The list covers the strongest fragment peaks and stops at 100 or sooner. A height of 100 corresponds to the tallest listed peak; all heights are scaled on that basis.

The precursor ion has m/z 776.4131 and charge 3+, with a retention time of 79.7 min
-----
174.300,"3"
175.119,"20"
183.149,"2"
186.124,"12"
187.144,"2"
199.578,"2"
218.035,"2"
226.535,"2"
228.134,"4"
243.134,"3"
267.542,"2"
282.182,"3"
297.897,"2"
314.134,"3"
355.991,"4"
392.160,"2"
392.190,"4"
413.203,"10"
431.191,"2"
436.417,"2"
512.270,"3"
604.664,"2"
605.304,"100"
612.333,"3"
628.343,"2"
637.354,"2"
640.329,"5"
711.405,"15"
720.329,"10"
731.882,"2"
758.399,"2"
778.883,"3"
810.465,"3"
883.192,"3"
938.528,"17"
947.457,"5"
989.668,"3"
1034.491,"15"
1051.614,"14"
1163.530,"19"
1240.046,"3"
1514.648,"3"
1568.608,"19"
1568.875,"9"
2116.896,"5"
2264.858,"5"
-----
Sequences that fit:
1. [+57.0215]-KLPSEVVQLLESNIDPFADR | 0.80
2. K[+57.0215]LPSEVVQLLESNIDPFADR | 0.10
Too few site-determining ions to place the modification firmly.
Precursor neutral mass: 2326.217 Da
Labelled peaks (first sequence): y1+ 175.119; b1+ 186.124; internal VQ 228.134; internal LE 243.134; b2-NH3+ 282.182; internal PSE 314.134; internal PSEV 413.203; internal DPFA 431.191; internal PSEVV 512.270; y5+ 605.304; b5+ 612.333; internal PSEVVQ 640.329; b6+ 711.405; y6+ 720.329; b7+ 810.465; b8+ 938.528; y8+ 947.457; y9+ 1034.491; b9+ 1051.614; y10+ 1163.530

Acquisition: The sample derives from Schistosoma mansoni. The sample: material: esophageal fragment; time: adult, 45 days after mouse infection. Proteolysis: trypsin.